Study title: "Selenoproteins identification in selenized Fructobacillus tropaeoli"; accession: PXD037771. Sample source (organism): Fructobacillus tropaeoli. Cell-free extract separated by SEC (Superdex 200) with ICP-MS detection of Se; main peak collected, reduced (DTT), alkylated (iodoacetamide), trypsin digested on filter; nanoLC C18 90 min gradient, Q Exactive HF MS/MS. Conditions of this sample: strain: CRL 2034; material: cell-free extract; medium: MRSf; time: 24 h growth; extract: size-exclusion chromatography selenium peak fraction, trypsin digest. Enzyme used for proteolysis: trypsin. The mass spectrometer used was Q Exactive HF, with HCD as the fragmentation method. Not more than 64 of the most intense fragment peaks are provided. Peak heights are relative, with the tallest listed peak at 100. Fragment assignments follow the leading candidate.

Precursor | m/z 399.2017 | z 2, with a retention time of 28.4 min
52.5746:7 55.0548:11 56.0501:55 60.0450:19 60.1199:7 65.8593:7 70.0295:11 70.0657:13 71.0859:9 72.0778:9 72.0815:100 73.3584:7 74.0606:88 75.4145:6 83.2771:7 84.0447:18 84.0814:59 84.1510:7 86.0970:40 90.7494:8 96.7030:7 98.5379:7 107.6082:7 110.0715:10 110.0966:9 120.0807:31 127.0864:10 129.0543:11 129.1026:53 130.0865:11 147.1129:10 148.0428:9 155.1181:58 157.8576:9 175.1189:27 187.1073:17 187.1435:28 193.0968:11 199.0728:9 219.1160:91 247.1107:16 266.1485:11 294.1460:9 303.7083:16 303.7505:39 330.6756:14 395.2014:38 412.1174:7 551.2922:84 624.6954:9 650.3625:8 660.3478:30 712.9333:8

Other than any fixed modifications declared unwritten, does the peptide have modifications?
Yes; oxidation on M1.

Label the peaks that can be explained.
72.0815 -> immonium V, 175.1189 -> y1+, 219.1160 -> a2+, 247.1107 -> b2+, 395.2014 -> y3+, 551.2922 -> y5+, 650.3625 -> y6+

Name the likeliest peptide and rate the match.
M[+15.9949]VGVGYR
Probability correct: 99%